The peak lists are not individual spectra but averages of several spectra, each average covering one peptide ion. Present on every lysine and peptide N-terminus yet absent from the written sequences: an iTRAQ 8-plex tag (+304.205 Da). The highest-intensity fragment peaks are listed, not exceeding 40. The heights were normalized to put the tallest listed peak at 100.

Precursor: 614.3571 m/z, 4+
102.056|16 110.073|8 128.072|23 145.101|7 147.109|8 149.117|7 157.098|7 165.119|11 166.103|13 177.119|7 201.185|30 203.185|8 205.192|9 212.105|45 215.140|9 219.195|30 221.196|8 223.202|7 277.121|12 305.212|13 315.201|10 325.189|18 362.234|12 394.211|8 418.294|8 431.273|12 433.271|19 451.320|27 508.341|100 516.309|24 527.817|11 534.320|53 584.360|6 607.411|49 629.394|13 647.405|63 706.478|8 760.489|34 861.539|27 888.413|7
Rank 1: GATLLTPNLSEFEAVVGK [0.99]
Chemical formula: C97[13C]14H184N26[15N]2O33
Share of listed intensity explained: 70%
Protein's organism: Escherichia coli
Ions assigned: 508.341 = y2 | 647.405 = b4 | 534.320 = b3 | 607.411 = y3 | 212.105 = int. PN | 760.489 = b5 | 451.320 = y1 | 861.539 = b6 | 516.309 = b3-18 | 433.271 = b2 | 325.189 = int. PNL | 102.056 = imm. E | 629.394 = b4-18 | 305.212 = whole tag | 277.121 = int. EF | 362.234 = b1 | 215.140 = int. TL | 706.478 = y4 | 157.098 = int. VG

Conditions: Species sampled: Escherichia coli. MS/MS fragmentation: HCD.